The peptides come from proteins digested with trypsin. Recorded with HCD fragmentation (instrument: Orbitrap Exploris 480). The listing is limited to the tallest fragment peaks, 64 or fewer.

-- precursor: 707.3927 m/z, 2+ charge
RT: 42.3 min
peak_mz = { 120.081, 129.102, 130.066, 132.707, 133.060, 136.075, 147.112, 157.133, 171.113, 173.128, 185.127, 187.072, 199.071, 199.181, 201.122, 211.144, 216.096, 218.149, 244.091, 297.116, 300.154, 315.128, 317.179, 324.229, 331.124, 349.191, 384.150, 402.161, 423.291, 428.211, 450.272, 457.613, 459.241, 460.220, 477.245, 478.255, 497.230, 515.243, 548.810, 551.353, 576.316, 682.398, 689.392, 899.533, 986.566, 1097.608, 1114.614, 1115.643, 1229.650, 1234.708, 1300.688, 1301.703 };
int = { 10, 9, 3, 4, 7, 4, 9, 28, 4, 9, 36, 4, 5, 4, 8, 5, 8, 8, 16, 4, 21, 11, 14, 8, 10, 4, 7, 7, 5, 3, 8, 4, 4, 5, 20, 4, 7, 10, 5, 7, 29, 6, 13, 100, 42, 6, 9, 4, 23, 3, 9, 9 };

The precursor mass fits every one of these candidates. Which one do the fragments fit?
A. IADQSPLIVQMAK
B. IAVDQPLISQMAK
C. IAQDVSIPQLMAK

Answer: A
Ion matches (b and y): 16 for A, 7 for B and 8 for C.

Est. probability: 0.99
Fragment ions: 129.102 y1-H2O, 147.112 y1, 157.133 a2, 185.127 b2, 187.072 internal AD, 201.122 y2-NH3, 211.144 internal PL, 216.096 internal QS, 218.149 y2, 244.091 internal DQ, 300.154 b3, 315.128 internal ADQ, 324.229 internal PLI, 331.124 internal DQS, 349.191 y3, 402.161 internal ADQS, 423.291 internal PLIV, 428.211 b4, 450.272 y8 2+, 460.220 y4-NH3, 477.245 y4, 497.230 b5-H2O, 515.243 b5, 548.810 y10-H2O 2+, 551.353 internal PLIVQ, 576.316 y5, 689.392 y6, 899.533 y8, 986.566 y9, 1114.614 y10, 1229.650 y11, 1300.688 y12